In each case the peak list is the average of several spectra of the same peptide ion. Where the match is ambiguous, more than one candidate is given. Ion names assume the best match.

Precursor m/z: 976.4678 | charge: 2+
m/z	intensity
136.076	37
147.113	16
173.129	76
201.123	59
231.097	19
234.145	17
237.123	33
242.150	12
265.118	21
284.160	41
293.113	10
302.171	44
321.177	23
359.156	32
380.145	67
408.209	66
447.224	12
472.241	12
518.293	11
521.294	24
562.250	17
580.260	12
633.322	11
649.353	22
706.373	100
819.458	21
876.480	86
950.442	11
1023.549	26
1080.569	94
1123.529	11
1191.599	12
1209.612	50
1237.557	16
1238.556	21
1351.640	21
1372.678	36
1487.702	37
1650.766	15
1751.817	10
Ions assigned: 147.113 (y1) | 234.145 (y2) | 321.177 (y3) | 408.209 (y4) | 521.294 (y5) | 649.353 (y7) | 706.373 (y8) | 819.458 (y9) | 876.480 (y10) | 1023.549 (y11) | 1080.569 (y12) | 1209.612 (y13) | 1372.678 (y14) | 1487.702 (y15) | 1650.766 (y16) | 1751.817 (y17) | 201.123 (b2) | 302.171 (b3) | 580.260 (b5) | 1191.599 (y13-H2O) | 284.160 (b3-H2O) | 447.224 (b4-H2O) | 562.250 (b5-H2O) | 173.129 (a2) | 237.123 (internal TY-CO) | 242.150 (internal GAI) | 265.118 (internal TY) | 293.113 (internal YE) | 380.145 (internal TYD) | 136.076 (immonium Y)
Call: SITYDYEGFGIGGAISSSK
Est. probability: 99%
Also possible: -
Modified residues: none
Molecular formula: C87H130N20O31
Intensity explained: 87%
Cleavages seen: 16 of 18

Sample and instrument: Sample organism: Escherichia coli. Peptide fragmentation: HCD.